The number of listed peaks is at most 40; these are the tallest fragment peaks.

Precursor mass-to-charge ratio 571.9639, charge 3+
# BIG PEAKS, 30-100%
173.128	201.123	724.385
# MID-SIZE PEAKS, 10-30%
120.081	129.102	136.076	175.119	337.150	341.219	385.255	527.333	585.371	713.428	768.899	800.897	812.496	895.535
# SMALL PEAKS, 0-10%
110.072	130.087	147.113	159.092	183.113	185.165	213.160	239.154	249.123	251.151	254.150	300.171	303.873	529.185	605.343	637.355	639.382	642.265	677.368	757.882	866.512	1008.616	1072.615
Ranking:
1) ISC[Carbamidomethyl]SGHLM[Oxidation]VQSLPIR - high
Modifications: carbamidomethylation on C3 and oxidation on M8 | Molecular formula: C72H124N22O22S2 | Organism: Homo sapiens | Residues the ladder does not order: S4-G5, L7-M8, S11-L12, P13-I14
Annotated peaks:
110.072	immonium H
173.128	a2
175.119	y1
183.113	b2-H2O
201.123	b2
251.151	internal-HL
385.255	y3
585.371	y5
605.343	y10^2
642.265	b6
677.368	y12^2
713.428	y6
768.899	y14-CH4SO^2
800.897	y14^2
812.496	y7
895.535	y8-CH4SO
1008.616	y9-CH4SO
1072.615	y9

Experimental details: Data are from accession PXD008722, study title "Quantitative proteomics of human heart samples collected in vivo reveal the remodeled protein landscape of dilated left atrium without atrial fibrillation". Species: Homo sapiens. The proteins had been digested by trypsin. Mass spectrometer Q Exactive, fragmentation HCD.